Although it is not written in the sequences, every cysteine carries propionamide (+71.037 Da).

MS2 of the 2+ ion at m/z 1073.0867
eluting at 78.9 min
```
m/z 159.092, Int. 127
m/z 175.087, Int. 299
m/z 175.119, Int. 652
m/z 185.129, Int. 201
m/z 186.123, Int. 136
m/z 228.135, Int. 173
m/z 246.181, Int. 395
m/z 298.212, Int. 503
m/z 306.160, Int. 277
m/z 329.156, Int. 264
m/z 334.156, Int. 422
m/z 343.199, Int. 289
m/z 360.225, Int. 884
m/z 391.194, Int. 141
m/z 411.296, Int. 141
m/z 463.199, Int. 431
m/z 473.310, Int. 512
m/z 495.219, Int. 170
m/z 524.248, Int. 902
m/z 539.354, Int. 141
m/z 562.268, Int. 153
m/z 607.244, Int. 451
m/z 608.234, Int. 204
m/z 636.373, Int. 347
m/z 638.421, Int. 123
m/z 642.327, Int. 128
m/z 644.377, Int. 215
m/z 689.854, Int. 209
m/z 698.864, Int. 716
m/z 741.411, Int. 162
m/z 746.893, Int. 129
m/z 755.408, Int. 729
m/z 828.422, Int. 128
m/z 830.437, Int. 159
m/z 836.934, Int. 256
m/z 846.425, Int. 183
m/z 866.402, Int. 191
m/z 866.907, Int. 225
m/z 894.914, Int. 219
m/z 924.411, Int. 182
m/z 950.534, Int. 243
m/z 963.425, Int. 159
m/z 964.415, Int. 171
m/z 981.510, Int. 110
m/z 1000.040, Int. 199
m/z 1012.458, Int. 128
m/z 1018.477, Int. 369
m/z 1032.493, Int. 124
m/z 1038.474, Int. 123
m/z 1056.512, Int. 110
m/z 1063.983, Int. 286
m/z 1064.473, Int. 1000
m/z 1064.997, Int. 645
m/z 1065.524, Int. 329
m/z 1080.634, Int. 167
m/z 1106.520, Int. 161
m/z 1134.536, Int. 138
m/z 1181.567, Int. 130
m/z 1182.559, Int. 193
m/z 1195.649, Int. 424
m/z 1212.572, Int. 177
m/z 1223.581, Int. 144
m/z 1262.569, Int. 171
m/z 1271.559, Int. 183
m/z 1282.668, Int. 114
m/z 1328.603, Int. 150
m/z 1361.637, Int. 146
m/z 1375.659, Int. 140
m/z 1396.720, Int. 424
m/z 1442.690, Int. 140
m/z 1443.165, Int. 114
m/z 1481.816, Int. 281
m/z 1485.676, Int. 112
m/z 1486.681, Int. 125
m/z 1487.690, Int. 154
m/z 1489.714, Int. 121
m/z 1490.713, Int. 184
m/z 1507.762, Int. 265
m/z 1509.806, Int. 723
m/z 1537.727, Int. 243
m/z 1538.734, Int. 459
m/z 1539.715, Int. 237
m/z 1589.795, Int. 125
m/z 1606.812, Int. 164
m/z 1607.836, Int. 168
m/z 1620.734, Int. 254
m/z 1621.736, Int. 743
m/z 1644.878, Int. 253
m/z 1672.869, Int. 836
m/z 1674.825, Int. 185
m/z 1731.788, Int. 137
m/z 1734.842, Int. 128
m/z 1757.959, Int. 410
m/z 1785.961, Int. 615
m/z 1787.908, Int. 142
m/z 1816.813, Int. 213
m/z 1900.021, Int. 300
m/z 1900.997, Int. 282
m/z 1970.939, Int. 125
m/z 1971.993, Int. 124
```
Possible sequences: {"LAILQVGNRDDSNLYINVK": 0.99}
Modified residues: none | Calculated mass: 2144.1590 Da | Error: -0.1 ppm | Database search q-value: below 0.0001 | Source protein: C-1-tetrahydrofolate synthase, cytoplasmic (MTHFD1, P11586) | Measured neutral mass: 2144.159 Da
Peak labels:
mz,ion
246.181,y2
360.225,y3
473.310,y4
636.373,y5
950.534,y8
1507.762,y13
1606.812,y14
185.129,b2
298.212,b3
411.296,b4
539.354,b5
638.421,b6
1080.634,b10
1195.649,b11
1282.668,b12
1396.720,b13
698.864,b13 2+
1509.806,b14
755.408,b14 2+
1672.869,b15
836.934,b15 2+
1785.961,b16
1900.021,b17
1000.040,b18 2+
343.199,y3-NH3
1490.713,y13-NH3
1589.795,y14-NH3
689.854,b13-H2O 2+
746.893,b14-NH3 2+
828.422,b15-NH3 2+
1481.816,a14
1644.878,a15
1757.959,a16

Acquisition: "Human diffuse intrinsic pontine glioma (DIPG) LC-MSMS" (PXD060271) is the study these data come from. The origin of the sample is Homo sapiens. enzyme=trypsin. Fragmentation by HCD; spectra measured on Q Exactive HF.